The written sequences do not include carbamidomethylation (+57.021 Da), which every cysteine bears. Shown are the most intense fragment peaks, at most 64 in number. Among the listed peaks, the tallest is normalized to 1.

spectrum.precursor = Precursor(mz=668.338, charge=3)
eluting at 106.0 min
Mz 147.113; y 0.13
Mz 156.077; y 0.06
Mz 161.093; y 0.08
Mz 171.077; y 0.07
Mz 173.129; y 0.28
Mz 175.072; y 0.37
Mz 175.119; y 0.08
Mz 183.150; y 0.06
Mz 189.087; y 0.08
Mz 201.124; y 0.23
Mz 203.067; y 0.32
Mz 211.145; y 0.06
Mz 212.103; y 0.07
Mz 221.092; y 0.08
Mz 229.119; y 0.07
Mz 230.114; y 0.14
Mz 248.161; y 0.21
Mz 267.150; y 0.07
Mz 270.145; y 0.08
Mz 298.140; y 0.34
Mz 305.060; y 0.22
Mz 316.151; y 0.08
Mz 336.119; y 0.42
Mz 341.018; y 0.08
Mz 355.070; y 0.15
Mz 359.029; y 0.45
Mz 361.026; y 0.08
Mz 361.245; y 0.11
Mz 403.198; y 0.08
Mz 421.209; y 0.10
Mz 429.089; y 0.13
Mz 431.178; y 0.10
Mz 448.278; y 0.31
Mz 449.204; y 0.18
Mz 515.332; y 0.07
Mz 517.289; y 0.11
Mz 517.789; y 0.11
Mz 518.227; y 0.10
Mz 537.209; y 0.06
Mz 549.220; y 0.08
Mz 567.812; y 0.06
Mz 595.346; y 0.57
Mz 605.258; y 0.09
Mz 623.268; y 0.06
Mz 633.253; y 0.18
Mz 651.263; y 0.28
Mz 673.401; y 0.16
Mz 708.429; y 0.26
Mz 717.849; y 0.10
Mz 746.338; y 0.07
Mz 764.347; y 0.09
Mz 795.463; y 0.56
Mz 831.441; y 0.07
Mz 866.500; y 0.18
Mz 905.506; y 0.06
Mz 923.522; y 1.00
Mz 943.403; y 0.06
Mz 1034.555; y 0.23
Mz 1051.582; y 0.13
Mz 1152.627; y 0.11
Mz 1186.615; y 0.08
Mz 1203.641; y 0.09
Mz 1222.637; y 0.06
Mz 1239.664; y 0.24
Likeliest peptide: DSLDGYISTQGASLFSLTK
Chance of being right: 99%
Close rivals: none
PTMs: none; Molecular formula: C88H139N21O32; Monoisotopic mass: 2001.9895 Da; Explained intensity: 76%; Cleavages seen: 16 of 18; Protein match: Plasminogen (Plg, P20918); Location: 20-38; Taxon: Mus musculus; Peptide ends: one end was not made by the enzyme; Order not fixed by the main ion series: D1-S2, G5-Y6
Identified fragments: y1 +K 147.113, y2 +T 248.161, y3 +L 361.245, y4 +S 448.278, y5 +F 595.346, y6 +L 708.429, y7 +S 795.463, y8 +A 866.500, y9 +G 923.522, y10 +Q 1051.582, y11 +T 1152.627, y12 +S 1239.664, b2 +DS 203.067, b3 +L 316.151, b4 +D 431.178, b6 +GY 651.263, b7 +I 764.347, y9-H2O 905.506, y10-NH3 1034.555, y10-H2O++ 517.289, y11-H2O++ 567.812, y12-NH3 1222.637, b3-H2O 298.140, b6-H2O 633.253, b7-H2O 746.338, a2 175.072, a6 623.268, int. ST-CO 161.093, int. ST-H2O 171.077, int. SL-CO 173.129, int. ST 189.087, int. SL 201.124, int. TQ-H2O 212.103, int. GY 221.092, int. LD 229.119, int. TQ 230.114, int. DGY 336.119, int. GYIS 421.209, int. LDGY 449.204, y10-H2O++ 13C 517.789

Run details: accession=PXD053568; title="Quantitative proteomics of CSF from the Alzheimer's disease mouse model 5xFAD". Organism of origin: Mus musculus. Conditions of this sample: material: cerebrospinal fluid. Peptides were produced with trypsin as the protease. Mass spectrometer Q Exactive HF, fragmentation HCD.